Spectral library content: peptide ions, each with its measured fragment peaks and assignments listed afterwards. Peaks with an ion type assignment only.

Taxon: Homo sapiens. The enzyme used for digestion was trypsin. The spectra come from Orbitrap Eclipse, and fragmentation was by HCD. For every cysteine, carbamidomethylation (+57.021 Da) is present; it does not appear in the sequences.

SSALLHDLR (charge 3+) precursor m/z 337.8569
BEGIN PEAKS
766.455 <30> (y6)
653.366 <77> (y5)
540.288 <85> (y4)
403.228 <38> (y3)
383.732 <15> (y6++)
327.190 <32> (y5++)
288.202 <100> (y2)
270.647 <85> (y4++)
175.119 <37> (y1)
175.071 <15> (b2)
159.076 <13> (internal-SA)
147.075 <55> (a2)
131.082 <16> (internal-SA-CO)
END PEAKS
Reliability: very high, 99%